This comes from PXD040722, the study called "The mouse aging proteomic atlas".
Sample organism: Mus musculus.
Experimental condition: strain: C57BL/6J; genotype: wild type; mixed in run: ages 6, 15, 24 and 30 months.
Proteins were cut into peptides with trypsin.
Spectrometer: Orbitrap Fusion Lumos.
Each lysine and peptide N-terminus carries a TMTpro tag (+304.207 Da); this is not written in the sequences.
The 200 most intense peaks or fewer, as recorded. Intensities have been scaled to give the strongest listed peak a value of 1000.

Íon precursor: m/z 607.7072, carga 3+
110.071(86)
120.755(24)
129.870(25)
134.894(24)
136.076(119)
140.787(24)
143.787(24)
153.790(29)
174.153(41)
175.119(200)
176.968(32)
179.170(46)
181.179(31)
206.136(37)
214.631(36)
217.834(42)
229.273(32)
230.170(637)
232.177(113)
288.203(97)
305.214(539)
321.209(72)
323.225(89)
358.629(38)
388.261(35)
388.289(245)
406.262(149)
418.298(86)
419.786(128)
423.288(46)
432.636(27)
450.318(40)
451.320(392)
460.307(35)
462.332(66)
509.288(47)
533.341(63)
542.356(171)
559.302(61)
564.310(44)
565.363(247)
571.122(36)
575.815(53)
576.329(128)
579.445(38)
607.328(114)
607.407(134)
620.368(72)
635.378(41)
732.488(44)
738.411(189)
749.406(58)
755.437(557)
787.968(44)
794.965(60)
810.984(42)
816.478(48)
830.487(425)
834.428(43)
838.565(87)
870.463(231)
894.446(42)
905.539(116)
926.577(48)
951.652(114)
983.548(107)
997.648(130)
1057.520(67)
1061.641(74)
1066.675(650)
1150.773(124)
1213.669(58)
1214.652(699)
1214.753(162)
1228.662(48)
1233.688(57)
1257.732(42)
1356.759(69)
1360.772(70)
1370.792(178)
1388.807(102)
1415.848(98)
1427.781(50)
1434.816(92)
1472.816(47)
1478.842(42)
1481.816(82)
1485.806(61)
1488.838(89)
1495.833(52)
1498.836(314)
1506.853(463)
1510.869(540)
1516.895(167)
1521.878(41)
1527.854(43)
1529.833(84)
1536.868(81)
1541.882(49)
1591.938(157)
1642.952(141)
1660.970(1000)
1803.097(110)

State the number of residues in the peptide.
Number of residues: 7.

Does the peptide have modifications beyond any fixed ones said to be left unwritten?
Yes, it has oxidation to kynurenine on W5.

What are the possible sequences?
* TKIDW[Trp->Kynurenin]NK - 90%

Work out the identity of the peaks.
whole tag (305.21) | b1 (406.26) | b2(2+) (419.79) | y1 (451.32) | y2 (565.36) | b5-NH3(2+) (620.37) | y3-NH3 (738.41) | y3 (755.44) | b2 (838.57) | y4 (870.46) | b3 (951.65) | y5 (983.55) | b4 (1066.68) | b6 (1370.79) | y6 (1415.85)

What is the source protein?
F-actin-capping protein subunit alpha-1 (Capza1, P47753), residues 267 to 273; number of other genes with the same peptide: 1.

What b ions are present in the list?
b1, b2, b3, b4 and b6.

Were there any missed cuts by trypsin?
missed=1; after K2.